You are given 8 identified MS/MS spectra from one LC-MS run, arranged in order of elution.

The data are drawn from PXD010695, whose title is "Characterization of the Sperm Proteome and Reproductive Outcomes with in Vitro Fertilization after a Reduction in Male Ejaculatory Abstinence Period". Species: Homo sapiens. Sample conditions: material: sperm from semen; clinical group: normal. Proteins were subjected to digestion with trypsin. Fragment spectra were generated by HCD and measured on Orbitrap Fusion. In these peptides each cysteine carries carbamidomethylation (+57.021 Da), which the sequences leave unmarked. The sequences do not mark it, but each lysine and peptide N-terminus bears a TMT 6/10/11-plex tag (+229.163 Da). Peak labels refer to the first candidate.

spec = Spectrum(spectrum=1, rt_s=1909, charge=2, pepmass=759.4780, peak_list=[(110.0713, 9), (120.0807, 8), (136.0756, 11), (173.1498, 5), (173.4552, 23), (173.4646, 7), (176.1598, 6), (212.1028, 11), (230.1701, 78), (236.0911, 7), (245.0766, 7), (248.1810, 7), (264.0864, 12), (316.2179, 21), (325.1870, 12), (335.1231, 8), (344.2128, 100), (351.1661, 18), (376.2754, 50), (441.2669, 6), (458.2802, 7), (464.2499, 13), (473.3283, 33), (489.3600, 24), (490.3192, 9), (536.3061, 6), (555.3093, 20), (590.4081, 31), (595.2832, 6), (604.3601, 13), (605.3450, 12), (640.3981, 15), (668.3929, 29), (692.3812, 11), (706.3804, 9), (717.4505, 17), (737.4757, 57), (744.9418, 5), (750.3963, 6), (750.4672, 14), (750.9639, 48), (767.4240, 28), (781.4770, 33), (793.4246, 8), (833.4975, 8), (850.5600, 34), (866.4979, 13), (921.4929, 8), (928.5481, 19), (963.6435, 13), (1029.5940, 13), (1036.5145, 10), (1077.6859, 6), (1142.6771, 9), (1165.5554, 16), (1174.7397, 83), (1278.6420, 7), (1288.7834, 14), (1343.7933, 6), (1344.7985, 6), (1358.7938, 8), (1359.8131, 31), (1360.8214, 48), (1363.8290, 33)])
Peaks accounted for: 120.0807 immonium F; 212.1028 internal PN; 230.1701 tag ion; 316.2179 a1; 325.1870 internal PNL; 344.2128 b1; 376.2754 y1; 441.2669 b2; 489.3600 y2; 555.3093 b3; 590.4081 y3; 640.3981 a4; 668.3929 b4; 737.4757 y4; 750.4672 precursor-18(2+); 750.9639 precursor-17(2+); 781.4770 b5; 850.5600 y5; 928.5481 b6; 963.6435 y6; 1029.5940 b7; 1077.6859 y7; 1142.6771 b8; 1174.7397 y8
Candidate: NPNLLFTLK
How sure: 99%
Next best: none found
PTMs: only the fixed ones; Calculated mass: 1516.9383 Da

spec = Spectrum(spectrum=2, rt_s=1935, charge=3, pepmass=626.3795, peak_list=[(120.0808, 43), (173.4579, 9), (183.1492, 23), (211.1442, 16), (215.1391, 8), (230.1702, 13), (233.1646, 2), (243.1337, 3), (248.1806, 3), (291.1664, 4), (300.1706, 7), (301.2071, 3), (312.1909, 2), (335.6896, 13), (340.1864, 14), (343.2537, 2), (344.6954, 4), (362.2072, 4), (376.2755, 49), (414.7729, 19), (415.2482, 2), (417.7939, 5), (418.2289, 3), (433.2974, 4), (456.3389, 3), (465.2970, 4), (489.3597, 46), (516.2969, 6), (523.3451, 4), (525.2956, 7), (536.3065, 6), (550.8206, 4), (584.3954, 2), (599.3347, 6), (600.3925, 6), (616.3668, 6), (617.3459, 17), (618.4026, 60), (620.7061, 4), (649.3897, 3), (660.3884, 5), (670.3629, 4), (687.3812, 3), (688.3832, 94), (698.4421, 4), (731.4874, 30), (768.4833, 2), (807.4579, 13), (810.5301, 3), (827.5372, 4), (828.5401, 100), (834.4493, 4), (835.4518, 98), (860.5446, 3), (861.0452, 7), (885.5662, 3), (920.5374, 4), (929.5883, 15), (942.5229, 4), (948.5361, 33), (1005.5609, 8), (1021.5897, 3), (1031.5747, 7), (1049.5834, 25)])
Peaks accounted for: 120.0808 immonium F; 183.1492 internal PL-28; 211.1442 internal PL; 215.1391 internal LT; 230.1702 tag ion; 243.1337 internal LE; 301.2071 b1; 312.1909 internal LTP; 340.1864 internal PLE; 362.2072 internal FLT; 376.2755 y1; 414.7729 y5(2+); 415.2482 b2; 465.2970 y6(2+); 489.3597 y2; 516.2969 b3; 599.3347 b4-18; 600.3925 y3-18; 617.3459 b4; 618.4026 y3; 620.7061 precursor-17(3+); 660.3884 a5; 688.3832 b5; 731.4874 y4; 807.4579 a6; 810.5301 y5-18; 828.5401 y5; 835.4518 b6; 920.5374 a7; 929.5883 y6; 948.5361 b7; 1021.5897 a8; 1031.5747 b8-18; 1049.5834 b8
Candidate: ANTTAFLTPLEIK
How sure: 99%
Next best: none found
PTMs: only the fixed ones; Calculated mass: 1876.1075 Da

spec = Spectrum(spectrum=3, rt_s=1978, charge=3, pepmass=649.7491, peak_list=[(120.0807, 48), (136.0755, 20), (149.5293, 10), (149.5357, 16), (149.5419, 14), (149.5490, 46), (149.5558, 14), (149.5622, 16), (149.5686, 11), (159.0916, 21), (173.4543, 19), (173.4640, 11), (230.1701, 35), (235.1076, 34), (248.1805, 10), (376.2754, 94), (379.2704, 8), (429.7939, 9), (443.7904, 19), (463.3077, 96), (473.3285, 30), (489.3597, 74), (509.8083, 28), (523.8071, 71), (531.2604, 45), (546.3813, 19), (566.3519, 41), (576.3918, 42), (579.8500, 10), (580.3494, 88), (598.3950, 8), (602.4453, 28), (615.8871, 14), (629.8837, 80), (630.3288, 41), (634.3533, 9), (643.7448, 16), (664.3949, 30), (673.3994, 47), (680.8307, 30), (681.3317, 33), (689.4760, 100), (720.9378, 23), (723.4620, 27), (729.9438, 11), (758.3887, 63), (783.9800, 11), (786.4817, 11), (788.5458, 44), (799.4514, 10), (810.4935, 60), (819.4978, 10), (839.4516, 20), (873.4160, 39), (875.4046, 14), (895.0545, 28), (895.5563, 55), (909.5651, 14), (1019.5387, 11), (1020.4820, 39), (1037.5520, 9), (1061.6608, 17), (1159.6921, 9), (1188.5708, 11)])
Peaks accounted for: 230.1701 tag ion; 376.2754 y1; 379.2704 b3(2+); 443.7904 b4(2+); 489.3597 y2; 523.8071 b5(2+); 580.3494 b6(2+); 602.4453 y3; 629.8837 b7(2+); 643.7448 precursor-18(3+); 664.3949 b8-18(2+); 673.3994 b8(2+); 689.4760 y4; 720.9378 b9-18(2+); 729.9438 b9(2+); 786.4817 b10(2+); 788.5458 y5; 1061.6608 y7; 1159.6921 b6
Candidate: KGLECLVSILK
How sure: 99%
Next best: none found
PTMs: only the fixed ones; Calculated mass: 1946.2207 Da

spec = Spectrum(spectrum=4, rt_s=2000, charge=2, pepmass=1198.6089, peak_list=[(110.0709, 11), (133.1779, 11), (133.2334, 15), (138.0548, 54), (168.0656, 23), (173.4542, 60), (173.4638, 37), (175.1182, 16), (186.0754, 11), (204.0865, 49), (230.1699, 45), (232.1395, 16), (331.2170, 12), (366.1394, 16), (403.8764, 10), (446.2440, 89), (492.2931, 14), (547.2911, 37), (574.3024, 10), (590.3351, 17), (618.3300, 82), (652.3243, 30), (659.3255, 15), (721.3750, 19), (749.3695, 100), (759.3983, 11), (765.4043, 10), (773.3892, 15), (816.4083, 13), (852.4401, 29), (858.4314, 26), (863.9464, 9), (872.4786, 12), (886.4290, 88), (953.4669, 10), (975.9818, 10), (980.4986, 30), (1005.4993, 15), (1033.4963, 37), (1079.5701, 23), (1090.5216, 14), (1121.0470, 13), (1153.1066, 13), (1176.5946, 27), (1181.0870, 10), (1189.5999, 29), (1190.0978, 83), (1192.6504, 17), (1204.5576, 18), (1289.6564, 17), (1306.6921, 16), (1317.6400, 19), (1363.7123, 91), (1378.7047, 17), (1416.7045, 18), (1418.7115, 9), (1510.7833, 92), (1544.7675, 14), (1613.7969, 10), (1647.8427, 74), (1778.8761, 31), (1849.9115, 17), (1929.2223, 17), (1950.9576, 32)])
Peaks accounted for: 110.0709 immonium H; 175.1182 y1; 230.1699 tag ion; 232.1395 y2; 331.2170 b1; 446.2440 b2; 492.2931 y4; 547.2911 b3; 590.3351 a4; 618.3300 b4; 652.3243 y5; 659.3255 b10(2+); 721.3750 a5; 749.3695 b5; 765.4043 y6; 816.4083 b13(2+); 852.4401 y7; 858.4314 a6; 863.9464 b14-18(2+); 886.4290 b6; 975.9818 y17(2+); 980.4986 y8; 1005.4993 a7; 1033.4963 b7; 1079.5701 y9; 1090.5216 b8; 1189.5999 precursor-18(2+); 1190.0978 precursor-17(2+); 1192.6504 y10; 1204.5576 b9; 1289.6564 y11-17; 1306.6921 y11; 1317.6400 b10; 1363.7123 y12; 1416.7045 b11; 1510.7833 y13; 1544.7675 b12; 1613.7969 b13-18; 1647.8427 y14; 1778.8761 y15; 1849.9115 y16; 1950.9576 y17
Candidate: TDTAMHFGNLVQSICFLGR
How sure: 99%
Next best: none found
PTMs: only the fixed ones; Calculated mass: 2395.1980 Da

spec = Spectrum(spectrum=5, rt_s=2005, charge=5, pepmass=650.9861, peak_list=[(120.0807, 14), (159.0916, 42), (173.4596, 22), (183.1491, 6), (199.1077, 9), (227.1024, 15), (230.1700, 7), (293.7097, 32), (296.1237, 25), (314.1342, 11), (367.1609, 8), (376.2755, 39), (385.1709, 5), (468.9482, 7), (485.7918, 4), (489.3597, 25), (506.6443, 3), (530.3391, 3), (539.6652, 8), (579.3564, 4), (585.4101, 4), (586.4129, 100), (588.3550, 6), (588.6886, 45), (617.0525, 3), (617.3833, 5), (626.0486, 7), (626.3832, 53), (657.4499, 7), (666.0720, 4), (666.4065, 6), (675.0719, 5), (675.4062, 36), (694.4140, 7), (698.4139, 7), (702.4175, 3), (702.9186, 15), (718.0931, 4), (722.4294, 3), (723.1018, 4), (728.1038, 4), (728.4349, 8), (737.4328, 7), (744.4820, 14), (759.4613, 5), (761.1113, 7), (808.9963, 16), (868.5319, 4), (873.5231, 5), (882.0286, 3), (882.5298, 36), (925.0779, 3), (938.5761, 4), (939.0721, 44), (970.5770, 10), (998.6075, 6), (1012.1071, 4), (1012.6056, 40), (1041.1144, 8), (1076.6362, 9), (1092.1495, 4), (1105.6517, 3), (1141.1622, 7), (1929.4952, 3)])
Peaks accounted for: 120.0807 immonium F; 159.0916 immonium W; 199.1077 internal PE-28; 227.1024 internal PE; 230.1700 tag ion; 293.7097 y3(2+); 296.1237 internal PES-18; 314.1342 internal PES; 376.2755 y1; 385.1709 internal APES; 468.9482 b6(3+); 485.7918 y7(2+); 489.3597 y2; 506.6443 b7(3+); 539.6652 b8(3+); 586.4129 y3; 588.6886 b9(3+); 626.3832 b10(3+); 657.4499 y4; 675.4062 b11(3+); 702.9186 b6(2+); 737.4328 b12(3+); 744.4820 y5; 759.4613 b7(2+); 761.1113 b13(3+); 808.9963 b8(2+); 873.5231 y6; 882.5298 b9(2+); 939.0721 b10(2+); 970.5770 y7; 1012.6056 b11(2+); 1105.6517 b12(2+); 1141.1622 b13(2+)
Candidate: ESKKEDLVFIFWAPESAPLK
How sure: 99%
Next best: none found
PTMs: only the fixed ones; Calculated mass: 3249.8825 Da

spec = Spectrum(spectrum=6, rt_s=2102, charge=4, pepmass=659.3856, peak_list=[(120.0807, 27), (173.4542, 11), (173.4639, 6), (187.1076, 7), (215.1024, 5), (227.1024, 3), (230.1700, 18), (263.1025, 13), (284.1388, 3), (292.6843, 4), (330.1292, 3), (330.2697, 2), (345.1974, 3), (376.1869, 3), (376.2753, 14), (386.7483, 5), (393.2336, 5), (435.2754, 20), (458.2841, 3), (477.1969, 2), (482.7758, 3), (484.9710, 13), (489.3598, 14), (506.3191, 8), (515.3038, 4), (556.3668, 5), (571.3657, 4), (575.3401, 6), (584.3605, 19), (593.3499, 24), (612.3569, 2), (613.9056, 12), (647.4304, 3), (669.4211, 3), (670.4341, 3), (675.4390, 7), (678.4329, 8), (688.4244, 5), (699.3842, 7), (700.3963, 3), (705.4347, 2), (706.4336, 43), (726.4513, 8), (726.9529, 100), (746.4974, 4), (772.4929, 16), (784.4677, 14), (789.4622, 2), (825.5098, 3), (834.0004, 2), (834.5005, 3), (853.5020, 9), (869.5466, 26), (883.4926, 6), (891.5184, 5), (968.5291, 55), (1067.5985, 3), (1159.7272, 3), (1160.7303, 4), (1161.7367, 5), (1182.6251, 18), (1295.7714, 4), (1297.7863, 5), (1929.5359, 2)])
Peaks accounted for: 120.0807 immonium F; 187.1076 internal DV-28; 215.1024 internal DV; 227.1024 internal PE; 230.1700 tag ion; 263.1025 internal FD; 284.1388 internal PW; 330.1292 internal DVD; 376.1869 internal LFD; 376.2753 y1; 386.7483 y4(2+); 393.2336 b1; 435.2754 y5(2+); 477.1969 internal FDVD; 484.9710 y8(3+); 489.3598 y2; 506.3191 b2; 575.3401 b3-18; 584.3605 internal PEK; 593.3499 b3; 613.9056 y6(2+); 669.4211 y7-18(2+); 675.4390 y3; 678.4329 y7(2+); 688.4244 b4-18; 699.3842 internal DPEK; 706.4336 b4; 726.9529 y8(2+); 772.4929 y4; 784.4677 y9(2+); 825.5098 a5; 834.0004 y10(2+); 834.5005 y10(2+) isotope; 853.5020 b5; 869.5466 y5; 883.4926 b11(2+); 891.5184 y11(2+); 968.5291 b6; 1067.5985 b7; 1182.6251 b8
Candidate: YLSLFDVDPEKPPWLK
How sure: 99%
Next best: none found
PTMs: only the fixed ones; Calculated mass: 2633.5077 Da
Probable second peptide in the scan: DLIVSALK (2+, m/z 658.93): 458.2841 b2; 571.3657 b3; 647.4304 y4; 670.4341 b4; 746.4974 y5

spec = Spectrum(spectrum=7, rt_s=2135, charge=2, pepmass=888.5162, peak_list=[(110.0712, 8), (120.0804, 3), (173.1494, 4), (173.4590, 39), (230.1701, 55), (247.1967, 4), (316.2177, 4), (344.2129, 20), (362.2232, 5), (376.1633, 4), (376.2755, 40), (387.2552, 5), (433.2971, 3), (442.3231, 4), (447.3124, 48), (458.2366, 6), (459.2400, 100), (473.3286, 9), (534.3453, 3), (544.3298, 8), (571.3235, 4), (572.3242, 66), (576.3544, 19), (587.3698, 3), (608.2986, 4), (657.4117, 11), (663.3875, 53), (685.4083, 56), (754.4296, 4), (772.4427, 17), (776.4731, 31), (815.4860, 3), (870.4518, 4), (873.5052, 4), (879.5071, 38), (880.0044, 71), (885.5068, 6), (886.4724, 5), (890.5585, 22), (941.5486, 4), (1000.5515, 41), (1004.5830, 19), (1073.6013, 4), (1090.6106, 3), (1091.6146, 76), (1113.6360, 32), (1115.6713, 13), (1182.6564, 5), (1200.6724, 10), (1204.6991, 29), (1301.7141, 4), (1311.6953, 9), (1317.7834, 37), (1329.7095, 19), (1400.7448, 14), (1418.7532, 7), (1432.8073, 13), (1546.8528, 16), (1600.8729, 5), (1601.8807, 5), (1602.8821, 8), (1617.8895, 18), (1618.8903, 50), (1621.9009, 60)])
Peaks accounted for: 230.1701 tag ion; 316.2177 a1; 344.2129 b1; 376.2755 y1; 447.3124 y2; 459.2400 b2; 544.3298 a3; 572.3242 b3; 576.3544 y3; 657.4117 a4; 663.3875 y4; 685.4083 b4; 754.4296 b5-18; 772.4427 b5; 776.4731 y5; 879.5071 precursor-18(2+); 880.0044 precursor-17(2+); 1000.5515 b7; 1004.5830 y7; 1073.6013 y8-18; 1091.6146 y8; 1113.6360 b8; 1182.6564 b9-18; 1200.6724 b9; 1204.6991 y9; 1301.7141 a10; 1311.6953 b10-18; 1317.7834 y10; 1329.7095 b10; 1400.7448 b11; 1432.8073 y11
Candidate: NDLISDLLSEAK
How sure: 99%
Next best: none found
PTMs: only the fixed ones; Calculated mass: 1775.0082 Da

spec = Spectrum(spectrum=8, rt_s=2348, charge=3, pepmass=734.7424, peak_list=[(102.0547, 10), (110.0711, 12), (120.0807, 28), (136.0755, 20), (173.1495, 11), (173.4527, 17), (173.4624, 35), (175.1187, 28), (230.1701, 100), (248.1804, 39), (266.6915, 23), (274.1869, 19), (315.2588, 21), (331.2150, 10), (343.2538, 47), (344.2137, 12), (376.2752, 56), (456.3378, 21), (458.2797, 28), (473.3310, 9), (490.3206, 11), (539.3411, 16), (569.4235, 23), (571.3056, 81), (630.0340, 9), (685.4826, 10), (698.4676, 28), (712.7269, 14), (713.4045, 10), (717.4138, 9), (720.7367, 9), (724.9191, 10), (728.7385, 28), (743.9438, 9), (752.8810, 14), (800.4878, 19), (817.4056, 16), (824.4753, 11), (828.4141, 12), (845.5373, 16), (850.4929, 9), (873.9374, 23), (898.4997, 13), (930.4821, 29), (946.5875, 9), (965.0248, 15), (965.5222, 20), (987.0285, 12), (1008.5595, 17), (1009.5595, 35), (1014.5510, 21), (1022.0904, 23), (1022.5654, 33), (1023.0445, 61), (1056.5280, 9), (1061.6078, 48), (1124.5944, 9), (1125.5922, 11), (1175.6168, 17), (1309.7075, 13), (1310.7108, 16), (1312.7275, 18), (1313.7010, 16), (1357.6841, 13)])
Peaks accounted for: 102.0547 immonium E; 120.0807 immonium F; 136.0755 immonium Y; 175.1187 y1; 230.1701 tag ion; 266.6915 y2(2+); 315.2588 a1; 331.2150 y3(2+); 343.2538 b1; 456.3378 b2; 569.4235 b3; 571.3056 y7(2+); 698.4676 b4; 728.7385 precursor-18(3+); 752.8810 y10(2+); 817.4056 y11(2+); 845.5373 b5; 873.9374 y12(2+); 930.4821 y13(2+); 946.5875 b6; 1014.5510 b13(2+); 1061.6078 b7; 1124.5944 y7-17; 1125.5922 y7-17 isotope; 1357.6841 y9
Candidate: LLLEFTDTSYEEKR
How sure: 99%
Next best: none found
PTMs: only the fixed ones; Calculated mass: 2201.1985 Da